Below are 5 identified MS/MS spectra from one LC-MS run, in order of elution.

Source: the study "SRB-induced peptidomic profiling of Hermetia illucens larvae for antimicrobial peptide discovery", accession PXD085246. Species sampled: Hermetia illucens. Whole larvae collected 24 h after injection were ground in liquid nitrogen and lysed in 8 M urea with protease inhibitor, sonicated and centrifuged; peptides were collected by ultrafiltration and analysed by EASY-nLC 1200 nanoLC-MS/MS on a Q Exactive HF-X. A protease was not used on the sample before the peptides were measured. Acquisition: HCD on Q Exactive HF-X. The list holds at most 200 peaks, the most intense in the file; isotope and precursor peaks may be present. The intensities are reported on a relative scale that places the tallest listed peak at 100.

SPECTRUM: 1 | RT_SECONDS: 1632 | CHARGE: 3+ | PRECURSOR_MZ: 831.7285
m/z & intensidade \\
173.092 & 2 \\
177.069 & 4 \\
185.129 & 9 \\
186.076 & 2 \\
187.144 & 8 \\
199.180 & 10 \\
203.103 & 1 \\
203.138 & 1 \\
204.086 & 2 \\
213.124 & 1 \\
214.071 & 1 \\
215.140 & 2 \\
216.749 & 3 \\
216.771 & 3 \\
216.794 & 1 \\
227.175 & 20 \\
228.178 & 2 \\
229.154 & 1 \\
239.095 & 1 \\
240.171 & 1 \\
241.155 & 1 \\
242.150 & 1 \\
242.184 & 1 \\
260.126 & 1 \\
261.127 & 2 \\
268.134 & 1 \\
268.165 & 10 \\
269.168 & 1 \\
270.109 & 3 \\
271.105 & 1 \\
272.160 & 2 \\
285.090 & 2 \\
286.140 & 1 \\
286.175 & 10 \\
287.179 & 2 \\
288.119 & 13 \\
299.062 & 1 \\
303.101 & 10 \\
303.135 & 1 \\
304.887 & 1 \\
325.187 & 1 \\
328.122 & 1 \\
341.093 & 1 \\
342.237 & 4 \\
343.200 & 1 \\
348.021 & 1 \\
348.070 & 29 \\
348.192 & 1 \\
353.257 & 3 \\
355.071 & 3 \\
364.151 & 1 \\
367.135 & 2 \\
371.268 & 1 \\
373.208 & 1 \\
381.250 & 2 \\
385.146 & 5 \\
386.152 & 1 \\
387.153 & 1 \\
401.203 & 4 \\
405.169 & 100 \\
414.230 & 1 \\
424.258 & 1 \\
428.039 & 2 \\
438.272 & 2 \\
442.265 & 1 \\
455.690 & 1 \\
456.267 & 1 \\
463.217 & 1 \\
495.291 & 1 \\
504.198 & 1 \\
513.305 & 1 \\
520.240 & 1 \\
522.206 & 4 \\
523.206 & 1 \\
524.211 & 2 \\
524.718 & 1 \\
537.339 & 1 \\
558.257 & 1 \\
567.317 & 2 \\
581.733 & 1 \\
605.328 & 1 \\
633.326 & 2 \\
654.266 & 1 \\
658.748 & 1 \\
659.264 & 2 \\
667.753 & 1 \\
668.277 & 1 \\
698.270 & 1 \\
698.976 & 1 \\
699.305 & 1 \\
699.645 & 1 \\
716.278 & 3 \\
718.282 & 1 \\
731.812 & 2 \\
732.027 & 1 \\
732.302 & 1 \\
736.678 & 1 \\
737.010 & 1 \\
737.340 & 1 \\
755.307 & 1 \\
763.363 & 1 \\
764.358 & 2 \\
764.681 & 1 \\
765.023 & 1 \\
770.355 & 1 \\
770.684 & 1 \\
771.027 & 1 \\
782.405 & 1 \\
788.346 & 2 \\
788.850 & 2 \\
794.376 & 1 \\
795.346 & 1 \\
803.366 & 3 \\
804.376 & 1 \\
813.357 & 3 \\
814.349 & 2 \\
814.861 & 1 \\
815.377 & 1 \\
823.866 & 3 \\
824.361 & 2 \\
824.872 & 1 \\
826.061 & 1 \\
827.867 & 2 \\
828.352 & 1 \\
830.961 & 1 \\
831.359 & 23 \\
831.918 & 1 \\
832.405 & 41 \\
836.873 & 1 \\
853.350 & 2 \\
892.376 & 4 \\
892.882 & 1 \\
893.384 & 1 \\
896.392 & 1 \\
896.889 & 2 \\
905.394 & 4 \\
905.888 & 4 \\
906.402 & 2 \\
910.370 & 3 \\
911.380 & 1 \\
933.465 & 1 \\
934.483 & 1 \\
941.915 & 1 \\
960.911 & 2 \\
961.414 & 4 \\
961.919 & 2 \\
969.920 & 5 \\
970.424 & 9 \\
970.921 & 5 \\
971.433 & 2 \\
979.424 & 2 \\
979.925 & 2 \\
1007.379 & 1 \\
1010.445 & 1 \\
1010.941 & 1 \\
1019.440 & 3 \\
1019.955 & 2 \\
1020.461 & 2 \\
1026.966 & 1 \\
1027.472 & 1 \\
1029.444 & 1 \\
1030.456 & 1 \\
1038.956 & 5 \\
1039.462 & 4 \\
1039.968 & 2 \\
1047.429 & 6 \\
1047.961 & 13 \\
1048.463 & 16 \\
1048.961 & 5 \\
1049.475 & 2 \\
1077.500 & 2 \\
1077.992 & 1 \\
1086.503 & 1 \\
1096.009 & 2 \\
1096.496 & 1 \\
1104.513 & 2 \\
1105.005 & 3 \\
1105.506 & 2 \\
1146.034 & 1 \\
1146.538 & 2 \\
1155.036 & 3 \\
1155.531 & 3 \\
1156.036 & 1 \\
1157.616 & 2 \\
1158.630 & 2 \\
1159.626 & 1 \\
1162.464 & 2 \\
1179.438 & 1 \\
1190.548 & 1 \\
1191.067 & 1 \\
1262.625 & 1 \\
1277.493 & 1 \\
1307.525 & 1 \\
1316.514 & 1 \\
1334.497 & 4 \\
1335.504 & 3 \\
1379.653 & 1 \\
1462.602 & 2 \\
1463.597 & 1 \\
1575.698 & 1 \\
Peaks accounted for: y2 +DH (271.11) | y3 +G (328.12) | y4 +G (385.15) | y5 +H (522.21) | y6 +H (659.26) | y7 +G (716.28) | y8 +H (853.35) | y9 +G (910.37) | y9++ (455.69) | y10 +H (1047.43) | y10++ (524.21) | y11 +D (1162.46) | y11++ (581.73) | y12 +D (1277.49) | y13 +G (1334.50) | y13++ (667.75) | y14 +K (1462.60) | y14++ (731.81) | y15 +L (1575.70) | y15++ (788.35) | y16++ +A (823.87) | y17++ +Y (905.39) | y18++ +E (969.92) | y19++ +V (1019.44) | y20++ +G (1047.96) | y21++ +I (1104.51) | y22++ +T (1155.04) | y22+++ (770.36) | y23++ +A (1190.55) | b2 +LA (185.13) | b3 +T (286.18) | y4-H2O (367.14) | y5-H2O (504.20) | y7-H2O (698.27) | y9-H2O (892.38) | y13-H2O (1316.51) | y13-H2O++ (658.75) | y16-H2O++ (814.86) | y17-H2O++ (896.39) | y17-NH3++ (896.89) | y18-H2O++ (960.91) | y18-NH3++ (961.41) | y19-H2O++ (1010.45) | y20-H2O++ (1038.96) | y21-NH3++ (1096.01) | y22-H2O++ (1146.03) | b3-H2O (268.17) | b4-H2O (381.25) | b5-H2O (438.27) | b6-H2O (537.34) | parent-NH3+++ (826.06) | int(TIG) (272.16) | int(GVE) (286.14) | int(ATIG) (343.20) | int(YAL) (348.19) | int(EYA) (364.15) | int(VEYA) (463.22) | b3-H2O isotope (269.17) | b3 isotope (287.18) | y4 isotope (386.15) | y5 isotope (523.21) | y22+++ isotope (770.68) | y15++ isotope (788.85) | y16++ isotope (824.36) | y9-H2O isotope (893.38) | y17++ isotope (905.89) | y9 isotope (911.38) | y18-NH3++ isotope (961.92) | y18++ isotope (970.42) | y18++ 2nd isotope (970.92) | y19-H2O++ isotope (1010.94) | y20-H2O++ isotope (1039.46) | y20-H2O++ 2nd isotope (1039.97) | y20++ isotope (1048.46) | y20++ 2nd isotope (1048.96) | y21++ isotope (1105.01) | y21++ 2nd isotope (1105.51) | y22-H2O++ isotope (1146.54) | y22++ isotope (1155.53) | y22++ 2nd isotope (1156.04) | y13 isotope (1335.50) | y14 isotope (1463.60)
Top candidate: LATIGVEYALKGDDHGHGHHGGDH
Confidence: 99%
PTMs: none

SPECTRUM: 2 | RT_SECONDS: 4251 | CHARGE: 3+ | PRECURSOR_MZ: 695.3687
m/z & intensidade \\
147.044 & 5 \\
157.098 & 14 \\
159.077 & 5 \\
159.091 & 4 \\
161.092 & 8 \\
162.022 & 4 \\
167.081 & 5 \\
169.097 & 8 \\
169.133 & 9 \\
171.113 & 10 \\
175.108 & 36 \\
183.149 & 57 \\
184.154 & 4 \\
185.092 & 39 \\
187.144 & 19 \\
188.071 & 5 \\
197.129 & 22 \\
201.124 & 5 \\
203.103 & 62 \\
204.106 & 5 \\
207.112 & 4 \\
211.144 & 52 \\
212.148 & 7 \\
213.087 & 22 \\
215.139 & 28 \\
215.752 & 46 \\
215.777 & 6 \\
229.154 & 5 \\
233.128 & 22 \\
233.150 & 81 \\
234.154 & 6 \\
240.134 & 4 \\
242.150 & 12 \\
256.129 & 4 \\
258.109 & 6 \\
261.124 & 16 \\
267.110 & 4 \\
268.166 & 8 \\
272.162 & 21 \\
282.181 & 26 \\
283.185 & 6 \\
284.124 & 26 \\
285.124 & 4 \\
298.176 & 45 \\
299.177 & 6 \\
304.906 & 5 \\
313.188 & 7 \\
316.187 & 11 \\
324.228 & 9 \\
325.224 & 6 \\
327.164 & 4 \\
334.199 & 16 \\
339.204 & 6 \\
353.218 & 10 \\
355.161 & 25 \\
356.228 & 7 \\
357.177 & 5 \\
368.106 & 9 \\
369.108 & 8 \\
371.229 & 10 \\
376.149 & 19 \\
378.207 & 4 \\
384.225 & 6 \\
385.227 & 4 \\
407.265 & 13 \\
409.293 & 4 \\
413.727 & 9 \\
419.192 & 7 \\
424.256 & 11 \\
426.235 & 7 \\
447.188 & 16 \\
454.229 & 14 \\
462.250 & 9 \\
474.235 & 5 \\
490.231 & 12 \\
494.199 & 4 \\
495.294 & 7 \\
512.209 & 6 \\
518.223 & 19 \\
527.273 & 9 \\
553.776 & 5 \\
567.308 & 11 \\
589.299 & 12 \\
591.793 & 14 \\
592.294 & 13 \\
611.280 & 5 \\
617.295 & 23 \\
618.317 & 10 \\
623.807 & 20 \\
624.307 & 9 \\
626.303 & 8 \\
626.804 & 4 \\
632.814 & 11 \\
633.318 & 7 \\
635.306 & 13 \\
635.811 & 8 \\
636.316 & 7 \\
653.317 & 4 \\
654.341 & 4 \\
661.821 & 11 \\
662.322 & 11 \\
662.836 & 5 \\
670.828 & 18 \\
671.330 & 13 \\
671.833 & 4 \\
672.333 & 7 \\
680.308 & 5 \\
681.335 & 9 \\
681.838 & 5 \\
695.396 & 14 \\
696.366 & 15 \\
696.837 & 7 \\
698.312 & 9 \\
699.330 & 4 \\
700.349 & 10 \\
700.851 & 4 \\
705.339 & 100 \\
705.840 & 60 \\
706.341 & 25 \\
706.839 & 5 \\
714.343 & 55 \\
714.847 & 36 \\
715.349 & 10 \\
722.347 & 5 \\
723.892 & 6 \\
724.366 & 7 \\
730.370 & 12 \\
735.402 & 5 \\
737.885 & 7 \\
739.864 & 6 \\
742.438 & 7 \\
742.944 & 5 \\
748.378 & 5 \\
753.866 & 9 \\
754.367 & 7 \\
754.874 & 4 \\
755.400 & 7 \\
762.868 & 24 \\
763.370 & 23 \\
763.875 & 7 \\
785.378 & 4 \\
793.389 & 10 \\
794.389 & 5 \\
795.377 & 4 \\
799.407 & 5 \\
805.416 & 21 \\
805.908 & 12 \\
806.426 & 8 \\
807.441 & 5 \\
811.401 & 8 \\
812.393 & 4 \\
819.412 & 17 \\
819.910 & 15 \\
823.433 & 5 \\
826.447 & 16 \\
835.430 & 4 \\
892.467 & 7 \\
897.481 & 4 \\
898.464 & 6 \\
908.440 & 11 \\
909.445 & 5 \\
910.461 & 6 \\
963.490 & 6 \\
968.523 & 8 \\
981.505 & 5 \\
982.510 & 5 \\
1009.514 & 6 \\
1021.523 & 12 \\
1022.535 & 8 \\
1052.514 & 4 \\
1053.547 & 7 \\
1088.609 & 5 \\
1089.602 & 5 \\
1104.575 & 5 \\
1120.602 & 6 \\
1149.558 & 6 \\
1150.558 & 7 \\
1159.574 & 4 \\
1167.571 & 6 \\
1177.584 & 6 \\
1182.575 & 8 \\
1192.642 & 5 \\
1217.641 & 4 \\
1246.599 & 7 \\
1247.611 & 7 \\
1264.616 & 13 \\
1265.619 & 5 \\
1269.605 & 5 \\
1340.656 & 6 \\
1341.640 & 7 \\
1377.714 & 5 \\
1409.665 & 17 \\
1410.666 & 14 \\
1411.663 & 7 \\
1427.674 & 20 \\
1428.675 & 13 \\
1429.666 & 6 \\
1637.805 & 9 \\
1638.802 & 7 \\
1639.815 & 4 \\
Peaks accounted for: y2 +TL (233.15) | y3 +T (334.20) | b2 +YP (261.12) | b3 +D (376.15) | b4 +A (447.19) | b5 +A (518.22) | b6 +V (617.30) | b7 +L (730.37) | b10 +SVH (1053.55) | b10++ (527.27) | b11 +E (1182.58) | b11++ (591.79) | b12 +S (1269.61) | b12++ (635.31) | b13 +A (1340.66) | b13++ (670.83) | b14 +S (1427.67) | b14++ (714.34) | b15++ +P (762.87) | b16 +L (1637.81) | b16++ (819.41) | y2-H2O (215.14) | y3-H2O (316.19) | b8-H2O (799.41) | b9-H2O (898.46) | b12-H2O++ (626.30) | b13-H2O++ (661.82) | b14-H2O (1409.67) | b14-H2O++ (705.34) | b15-H2O++ (753.87) | a2 (233.13) | a4 (419.19) | a5 (490.23) | a6 (589.30) | int(AAV) (242.15) | int(ASP) (256.13) | int(DAA) (258.11) | int(PDA) (284.12) | int(SPL) (298.18) | int(PLI) (324.23) | int(PDAA) (355.16) | int(DAAV) (357.18) | int(AVLS) (371.23) | int(PDAAV) (454.23) | y2 isotope (234.15) | int(SPL) isotope (299.18) | b11++ isotope (592.29) | b12-H2O++ isotope (626.80) | b12++ isotope (635.81) | b12++ 2nd isotope (636.32) | b13-H2O++ isotope (662.32) | b13++ isotope (671.33) | b13++ 2nd isotope (671.83) | b14-H2O++ isotope (705.84) | b14-H2O++ 2nd isotope (706.34) | b14-H2O++ 3rd isotope (706.84) | b14++ isotope (714.85) | b14++ 2nd isotope (715.35) | b15-H2O++ isotope (754.37) | b15-H2O++ 2nd isotope (754.87) | b15++ isotope (763.37) | b15++ 2nd isotope (763.88) | b16++ isotope (819.91) | b14-H2O isotope (1410.67) | b14-H2O 2nd isotope (1411.66) | b14 isotope (1428.68) | b14 2nd isotope (1429.67) | b16 isotope (1638.80) | b16 2nd isotope (1639.82)
Top candidate: YPDAAVLSVHESASPLITTL
Confidence: 99%
PTMs: none

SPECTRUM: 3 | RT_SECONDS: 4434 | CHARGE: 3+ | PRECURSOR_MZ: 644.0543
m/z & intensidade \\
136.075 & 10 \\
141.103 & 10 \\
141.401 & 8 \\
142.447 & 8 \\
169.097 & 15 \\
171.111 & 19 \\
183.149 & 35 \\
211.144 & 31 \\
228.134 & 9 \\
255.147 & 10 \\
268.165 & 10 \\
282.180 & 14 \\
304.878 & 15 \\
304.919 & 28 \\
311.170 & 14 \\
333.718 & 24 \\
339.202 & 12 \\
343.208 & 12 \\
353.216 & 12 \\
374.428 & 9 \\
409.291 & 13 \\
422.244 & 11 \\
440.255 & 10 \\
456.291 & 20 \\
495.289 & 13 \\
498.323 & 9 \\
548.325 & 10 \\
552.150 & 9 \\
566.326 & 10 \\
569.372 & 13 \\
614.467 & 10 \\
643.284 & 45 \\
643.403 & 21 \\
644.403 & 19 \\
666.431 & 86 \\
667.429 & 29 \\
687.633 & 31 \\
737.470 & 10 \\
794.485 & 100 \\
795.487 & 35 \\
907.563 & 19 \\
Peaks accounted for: y3 +APR (343.21) | y4 +L (456.29) | y5 +L (569.37) | y6 +P (666.43) | y6++ (333.72) | y7 +A (737.47) | y9 +IG (907.56) | b2 +LG (171.11) | b9 (794.49) | y2-NH3 (255.15) | b4-H2O (311.17) | b6-H2O (495.29) | b7-H2O (566.33) | int(AP-CO) (141.10) | int(AP) (169.10) | int(PL-CO) (183.15) | int(PL) (211.14) | int(PLG) (268.17) | int(APL) (282.18) | int(APLG) (339.20) | int(IAAP) (353.22) | y6 isotope (667.43) | b9 isotope (795.49)
Top candidate: LGASIAAPLGATIGAPLLAPR
Confidence: 90%
PTMs: none

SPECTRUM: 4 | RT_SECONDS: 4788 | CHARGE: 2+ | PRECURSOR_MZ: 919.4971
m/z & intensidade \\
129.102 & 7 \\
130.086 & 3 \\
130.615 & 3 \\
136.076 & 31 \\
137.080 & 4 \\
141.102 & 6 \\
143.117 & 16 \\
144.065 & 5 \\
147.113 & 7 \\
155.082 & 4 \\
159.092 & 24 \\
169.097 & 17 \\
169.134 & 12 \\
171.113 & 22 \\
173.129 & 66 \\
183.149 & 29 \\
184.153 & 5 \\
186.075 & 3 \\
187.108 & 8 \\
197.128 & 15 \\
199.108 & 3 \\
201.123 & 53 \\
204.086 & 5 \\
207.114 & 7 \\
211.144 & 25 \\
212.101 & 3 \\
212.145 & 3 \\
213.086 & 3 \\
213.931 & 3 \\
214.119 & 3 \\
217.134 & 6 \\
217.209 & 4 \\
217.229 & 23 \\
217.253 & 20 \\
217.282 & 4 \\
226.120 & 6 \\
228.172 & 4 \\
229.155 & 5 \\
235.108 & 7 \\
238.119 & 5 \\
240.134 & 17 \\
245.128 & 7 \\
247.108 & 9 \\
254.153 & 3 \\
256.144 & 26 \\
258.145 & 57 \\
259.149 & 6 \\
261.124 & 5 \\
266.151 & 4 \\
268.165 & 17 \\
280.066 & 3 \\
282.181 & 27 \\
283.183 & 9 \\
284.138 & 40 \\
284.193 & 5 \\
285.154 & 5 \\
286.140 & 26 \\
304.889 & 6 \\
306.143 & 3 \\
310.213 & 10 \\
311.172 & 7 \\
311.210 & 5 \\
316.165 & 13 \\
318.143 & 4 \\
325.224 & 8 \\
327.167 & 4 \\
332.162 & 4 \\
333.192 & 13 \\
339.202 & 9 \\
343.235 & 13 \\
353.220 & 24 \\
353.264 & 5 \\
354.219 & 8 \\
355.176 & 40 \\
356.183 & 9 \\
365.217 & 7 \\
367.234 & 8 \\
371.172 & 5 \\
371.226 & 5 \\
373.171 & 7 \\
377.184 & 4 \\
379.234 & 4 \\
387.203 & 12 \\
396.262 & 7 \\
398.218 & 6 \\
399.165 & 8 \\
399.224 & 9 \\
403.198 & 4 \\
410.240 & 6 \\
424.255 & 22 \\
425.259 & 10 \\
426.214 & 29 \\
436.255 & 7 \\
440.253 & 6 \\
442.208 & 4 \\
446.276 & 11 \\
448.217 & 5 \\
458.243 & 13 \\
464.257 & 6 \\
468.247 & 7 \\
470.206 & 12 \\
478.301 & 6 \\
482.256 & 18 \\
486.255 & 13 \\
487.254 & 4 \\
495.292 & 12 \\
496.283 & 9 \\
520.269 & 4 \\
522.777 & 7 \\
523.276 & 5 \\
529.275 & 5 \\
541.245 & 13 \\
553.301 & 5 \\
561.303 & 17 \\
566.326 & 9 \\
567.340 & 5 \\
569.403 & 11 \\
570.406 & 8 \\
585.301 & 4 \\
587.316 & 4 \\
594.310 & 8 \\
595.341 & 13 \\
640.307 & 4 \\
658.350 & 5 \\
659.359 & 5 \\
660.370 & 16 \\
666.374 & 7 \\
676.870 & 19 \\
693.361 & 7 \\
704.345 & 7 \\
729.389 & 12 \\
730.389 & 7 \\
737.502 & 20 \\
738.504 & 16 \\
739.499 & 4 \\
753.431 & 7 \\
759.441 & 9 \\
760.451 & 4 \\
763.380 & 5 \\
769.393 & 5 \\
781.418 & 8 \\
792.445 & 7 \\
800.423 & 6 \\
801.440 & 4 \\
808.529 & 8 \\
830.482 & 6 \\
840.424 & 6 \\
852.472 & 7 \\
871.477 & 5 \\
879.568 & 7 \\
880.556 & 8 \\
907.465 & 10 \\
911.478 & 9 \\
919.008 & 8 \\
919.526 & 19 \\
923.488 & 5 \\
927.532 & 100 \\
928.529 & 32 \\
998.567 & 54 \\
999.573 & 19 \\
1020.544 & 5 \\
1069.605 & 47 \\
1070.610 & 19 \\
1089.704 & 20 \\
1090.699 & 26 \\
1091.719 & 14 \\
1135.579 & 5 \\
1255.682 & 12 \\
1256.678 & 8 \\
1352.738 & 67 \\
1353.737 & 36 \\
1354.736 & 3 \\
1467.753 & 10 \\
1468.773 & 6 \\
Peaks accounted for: y1 +K (147.11) | y2 +W (333.19) | y3 +L (446.28) | y4 +D (561.30) | y5 +V (660.37) | y6 +V (759.44) | y7 +A (830.48) | y8 +P (927.53) | y9 +A (998.57) | y10 +A (1069.61) | y11 +W (1255.68) | y12 +P (1352.74) | y12++ (676.87) | y13 +D (1467.75) | b2 +SL (201.12) | b3 +G (258.15) | b4 +L (371.23) | b5 +D (486.26) | b7 +PW (769.39) | b8 +A (840.42) | y1-H2O (129.10) | y1-NH3 (130.09) | y2-NH3 (316.17) | b3-H2O (240.13) | b4-H2O (353.22) | b5-H2O (468.25) | a2 (173.13) | a4 (343.24) | int(AP-CO) (141.10) | int(LG-CO) (143.12) | int(AP) (169.10) | int(LG) (171.11) | int(DP) (213.09) | int(PW-CO) (256.14) | int(PAV) (268.17) | int(PW) (284.14) | int(GLD) (286.14) | int(AAPA) (311.17) | int(APAV) (339.20) | int(PWA) (355.18) | int(PAVV) (367.23) | int(DPW) (399.17) | int(LGLD) (399.22) | int(PWAA) (426.21) | int(DPWA) (470.21) | int(PAVVDL) (595.34) | imm(W) (159.09) | b3 isotope (259.15) | b4-H2O isotope (354.22) | int(PWA) isotope (356.18) | b5 isotope (487.25) | y6 isotope (760.45) | y8 isotope (928.53) | y9 isotope (999.57) | y10 isotope (1070.61) | y11 isotope (1256.68) | y12 isotope (1353.74) | y12 2nd isotope (1354.74)
Top candidate: SLGLDPWAAPAVVDLWK
Confidence: 99%
PTMs: none

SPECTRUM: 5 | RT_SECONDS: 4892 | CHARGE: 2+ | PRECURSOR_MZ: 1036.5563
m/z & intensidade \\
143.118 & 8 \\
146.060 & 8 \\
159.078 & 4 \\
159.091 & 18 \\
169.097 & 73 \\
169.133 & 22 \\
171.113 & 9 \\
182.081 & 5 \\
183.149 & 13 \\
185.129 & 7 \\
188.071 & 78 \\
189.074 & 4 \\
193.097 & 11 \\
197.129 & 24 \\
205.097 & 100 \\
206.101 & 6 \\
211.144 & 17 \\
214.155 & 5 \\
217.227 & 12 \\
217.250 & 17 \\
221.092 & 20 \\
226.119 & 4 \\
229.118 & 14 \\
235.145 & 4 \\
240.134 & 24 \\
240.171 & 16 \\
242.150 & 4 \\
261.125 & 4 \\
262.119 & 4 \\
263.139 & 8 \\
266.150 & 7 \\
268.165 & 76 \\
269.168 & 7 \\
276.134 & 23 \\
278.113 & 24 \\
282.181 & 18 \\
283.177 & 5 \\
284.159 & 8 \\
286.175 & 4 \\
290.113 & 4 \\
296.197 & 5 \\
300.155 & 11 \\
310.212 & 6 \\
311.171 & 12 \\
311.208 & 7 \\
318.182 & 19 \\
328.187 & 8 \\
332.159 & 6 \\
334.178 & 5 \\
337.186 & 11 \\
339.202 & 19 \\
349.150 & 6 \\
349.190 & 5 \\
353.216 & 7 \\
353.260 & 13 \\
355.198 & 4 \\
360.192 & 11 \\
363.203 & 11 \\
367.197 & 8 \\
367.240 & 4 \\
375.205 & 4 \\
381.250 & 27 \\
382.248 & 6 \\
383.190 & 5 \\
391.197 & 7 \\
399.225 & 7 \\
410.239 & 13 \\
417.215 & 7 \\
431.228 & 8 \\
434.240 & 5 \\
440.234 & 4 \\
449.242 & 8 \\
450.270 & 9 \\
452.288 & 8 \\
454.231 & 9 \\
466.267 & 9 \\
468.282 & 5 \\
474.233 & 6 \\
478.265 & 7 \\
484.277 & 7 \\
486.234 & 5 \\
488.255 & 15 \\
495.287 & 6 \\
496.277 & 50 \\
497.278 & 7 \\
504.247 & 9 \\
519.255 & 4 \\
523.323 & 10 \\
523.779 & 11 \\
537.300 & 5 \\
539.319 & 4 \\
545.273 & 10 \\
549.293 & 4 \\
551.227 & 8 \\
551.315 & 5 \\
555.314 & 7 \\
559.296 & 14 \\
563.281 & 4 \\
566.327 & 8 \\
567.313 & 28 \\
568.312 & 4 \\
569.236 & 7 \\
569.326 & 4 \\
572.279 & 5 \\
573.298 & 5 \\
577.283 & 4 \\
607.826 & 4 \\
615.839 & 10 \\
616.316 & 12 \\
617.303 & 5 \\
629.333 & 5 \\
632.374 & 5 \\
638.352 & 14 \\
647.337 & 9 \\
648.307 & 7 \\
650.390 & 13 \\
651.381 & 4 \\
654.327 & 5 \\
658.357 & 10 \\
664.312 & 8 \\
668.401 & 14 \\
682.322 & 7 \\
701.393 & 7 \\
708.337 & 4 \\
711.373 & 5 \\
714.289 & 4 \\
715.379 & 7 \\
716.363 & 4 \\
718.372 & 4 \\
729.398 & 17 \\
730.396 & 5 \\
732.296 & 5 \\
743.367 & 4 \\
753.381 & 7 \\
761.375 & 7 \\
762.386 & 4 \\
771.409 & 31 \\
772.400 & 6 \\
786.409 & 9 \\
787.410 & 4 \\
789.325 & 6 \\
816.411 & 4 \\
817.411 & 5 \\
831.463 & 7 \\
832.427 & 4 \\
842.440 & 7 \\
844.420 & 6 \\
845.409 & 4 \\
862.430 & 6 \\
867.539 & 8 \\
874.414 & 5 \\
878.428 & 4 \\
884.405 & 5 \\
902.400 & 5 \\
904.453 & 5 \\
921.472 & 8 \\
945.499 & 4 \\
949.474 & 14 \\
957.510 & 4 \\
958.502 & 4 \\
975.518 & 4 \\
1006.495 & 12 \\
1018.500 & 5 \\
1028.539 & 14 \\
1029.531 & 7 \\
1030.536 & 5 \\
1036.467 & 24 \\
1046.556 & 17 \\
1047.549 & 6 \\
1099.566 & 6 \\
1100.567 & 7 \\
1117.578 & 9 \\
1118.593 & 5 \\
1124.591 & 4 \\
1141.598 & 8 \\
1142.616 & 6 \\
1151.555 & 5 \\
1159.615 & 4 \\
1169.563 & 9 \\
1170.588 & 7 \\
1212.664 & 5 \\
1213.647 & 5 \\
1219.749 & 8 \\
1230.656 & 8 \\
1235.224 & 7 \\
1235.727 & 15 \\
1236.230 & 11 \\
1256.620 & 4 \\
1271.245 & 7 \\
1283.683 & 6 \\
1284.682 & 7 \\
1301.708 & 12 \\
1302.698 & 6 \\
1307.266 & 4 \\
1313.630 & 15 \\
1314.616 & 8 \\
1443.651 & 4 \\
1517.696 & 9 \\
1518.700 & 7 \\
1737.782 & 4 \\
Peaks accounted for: y1 +W (205.10) | y2 +A (276.13) | y4 +ID (504.25) | y7 +PAV (771.41) | y8 +A (842.44) | b2 +IA (185.13) | b3 +P (282.18) | b4 +V (381.25) | b5 +S (468.28) | b6 +T (569.33) | b7 +V (668.40) | b8 +Y (831.46) | b9 +N (945.50) | b10 +T (1046.56) | b12 +IA (1230.66) | b13 +A (1301.71) | y4-H2O (486.23) | b5-H2O (450.27) | b6-H2O (551.32) | b7-H2O (650.39) | b10-H2O (1028.54) | b11-NH3 (1142.62) | b12-H2O (1212.66) | b12-NH3 (1213.65) | b13-H2O (1283.68) | b13-NH3 (1284.68) | int(AAP) (240.13) | int(PVS-H2O) (266.15) | int(APV) (268.17) | int(PVS) (284.16) | int(TIA) (286.18) | int(IDA) (300.16) | int(AAPA) (311.17) | int(VID) (328.19) | int(APAV) (339.20) | int(IAAP) (353.22) | int(APVS) (355.20) | int(AVID) (399.23) | int(PVSTV) (484.28) | int(PAVID) (496.28) | int(PAVIDA) (567.31) | int(PVSTVY) (647.34) | imm(W) (159.09) | y1 isotope (206.10) | int(APV) isotope (269.17) | int(PAVID) isotope (497.28) | int(PAVIDA) isotope (568.31)
Top candidate: IAPVSTVYNTIAAPAVIDAW
Confidence: 99%
PTMs: none